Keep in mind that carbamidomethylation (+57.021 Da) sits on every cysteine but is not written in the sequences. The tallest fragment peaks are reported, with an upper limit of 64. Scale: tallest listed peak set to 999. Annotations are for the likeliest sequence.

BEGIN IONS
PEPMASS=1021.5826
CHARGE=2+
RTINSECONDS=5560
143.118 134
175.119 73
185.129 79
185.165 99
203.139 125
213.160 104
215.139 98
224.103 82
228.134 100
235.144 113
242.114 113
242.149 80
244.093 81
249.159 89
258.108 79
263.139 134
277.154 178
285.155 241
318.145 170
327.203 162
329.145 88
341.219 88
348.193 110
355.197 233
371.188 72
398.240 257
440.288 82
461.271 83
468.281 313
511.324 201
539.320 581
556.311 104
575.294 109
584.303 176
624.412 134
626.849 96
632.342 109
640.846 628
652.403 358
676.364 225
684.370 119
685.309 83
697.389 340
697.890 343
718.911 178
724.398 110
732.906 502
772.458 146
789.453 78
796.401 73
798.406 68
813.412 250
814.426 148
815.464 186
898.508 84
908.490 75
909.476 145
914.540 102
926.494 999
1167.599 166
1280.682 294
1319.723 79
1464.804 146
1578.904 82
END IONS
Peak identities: 926.494 = b8, 640.846 = b12(2+), 539.320 = internal PSGLLA, 732.906 = b14(2+), 697.890 = b13(2+) isotope, 697.389 = b13(2+), 468.281 = internal PSGLL, 1280.682 = b12, 813.412 = b7, 355.197 = internal IPSG, 277.154 = internal LY, 584.303 = b11(2+), 1167.599 = b11, 1464.804 = b14, 909.476 = b8-17, 263.139 = internal YV, 203.139 = y2, 684.370 = b6, 242.114 = internal PSG, 235.144 = internal YV-28, 724.398 = b14-17(2+), 348.193 = internal ALY, 575.294 = b11-18(2+), 213.160 = internal VL, 556.311 = b5, 228.134 = internal LN, 185.165 = internal VL-28, 249.159 = internal LY-28, 329.145 = internal EAQ, 224.103 = internal PSG-18, 244.093 = internal NE, 258.108 = internal QE, 185.129 = y2-18, 789.453 = b15(2+), 908.490 = b8-18
Ranked matches: {"KLNEAQEIPSGLLALYVLA": "firm, 99%"}
PTMs: none
Formula: C94H156N22O28
Explained intensity: 65%
Backbone bonds with an ion: 10 of 18
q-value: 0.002
Termini: one end was not made by the enzyme

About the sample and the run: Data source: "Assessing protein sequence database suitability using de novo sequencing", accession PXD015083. The study evaluates automated de novo peptide sequencing as a way to judge whether tandem mass spectra contain peptide spectra and whether a protein sequence database suits a sample from unsequenced species or mixed communities. Various samples were analysed, including human cells, nematodes, insects, cave bear bone, fish hydrogel and glacial silt; this run is the ampullae of Lorenzini hydrogel from a little skate. Recorded for this sample: organism: Leucoraja erinacea (little skate); material: ampullae of Lorenzini hydrogel; extract: tryptic digest, MCX solid phase extraction. The proteins underwent trypsin digestion. Fragmentation | HCD.